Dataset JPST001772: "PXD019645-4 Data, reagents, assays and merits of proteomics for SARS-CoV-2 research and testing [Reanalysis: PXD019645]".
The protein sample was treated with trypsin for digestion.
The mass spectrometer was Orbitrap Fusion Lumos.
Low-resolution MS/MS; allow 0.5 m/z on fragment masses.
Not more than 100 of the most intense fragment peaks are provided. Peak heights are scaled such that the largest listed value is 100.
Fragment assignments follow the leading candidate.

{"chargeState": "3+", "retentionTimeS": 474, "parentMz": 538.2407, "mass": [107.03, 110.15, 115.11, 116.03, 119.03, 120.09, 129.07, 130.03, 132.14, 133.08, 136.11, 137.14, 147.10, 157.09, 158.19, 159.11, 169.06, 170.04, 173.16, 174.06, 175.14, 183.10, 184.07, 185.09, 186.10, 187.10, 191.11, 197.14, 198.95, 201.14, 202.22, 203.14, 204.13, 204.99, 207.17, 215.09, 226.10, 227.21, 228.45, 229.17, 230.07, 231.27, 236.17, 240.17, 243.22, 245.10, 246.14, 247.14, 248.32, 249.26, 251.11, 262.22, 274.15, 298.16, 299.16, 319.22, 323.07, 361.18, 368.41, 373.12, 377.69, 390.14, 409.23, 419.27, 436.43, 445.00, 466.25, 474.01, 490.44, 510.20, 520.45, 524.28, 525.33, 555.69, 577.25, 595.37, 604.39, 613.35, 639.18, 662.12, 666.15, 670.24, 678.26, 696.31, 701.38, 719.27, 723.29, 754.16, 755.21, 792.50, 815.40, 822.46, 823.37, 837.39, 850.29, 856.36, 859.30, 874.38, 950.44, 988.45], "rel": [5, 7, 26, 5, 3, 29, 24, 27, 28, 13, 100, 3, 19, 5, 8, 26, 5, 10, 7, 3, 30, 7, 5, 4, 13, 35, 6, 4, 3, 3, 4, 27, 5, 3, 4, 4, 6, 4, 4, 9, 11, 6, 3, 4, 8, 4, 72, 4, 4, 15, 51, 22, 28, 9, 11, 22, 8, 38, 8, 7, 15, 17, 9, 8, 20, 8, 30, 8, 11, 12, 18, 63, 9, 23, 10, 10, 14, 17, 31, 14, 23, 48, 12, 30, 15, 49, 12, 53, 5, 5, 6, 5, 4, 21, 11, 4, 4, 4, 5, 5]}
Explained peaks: {"147.10": "y1+ +K", "262.22": "y2+ +D", "409.23": "y3+ +F", "466.25": "y4+ +G", "595.37": "y5+ +E", "298.16": "y5++", "723.29": "y6+ +K", "837.39": "y7+ +N", "419.27": "y7++", "950.44": "y8+ +L", "555.69": "y9++ +C[Carbamidomethyl]", "613.35": "y10++ +D", "670.24": "y11++ +N", "274.15": "b2+ +SW", "510.20": "b8++", "245.10": "y2-NH3+", "577.25": "y5-H2O+", "246.14": "a2+", "120.09": "imm. F", "159.11": "imm. W"}
Peptide call: SWNDC[Carbamidomethyl]LNKEGFDK
Posterior probability: 99%
Not ruled out: none in contention
Mass error: +0.9 ppm | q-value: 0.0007 | Measured neutral mass: 1611.700 Da | Order not fixed by the main ion series: S1-W2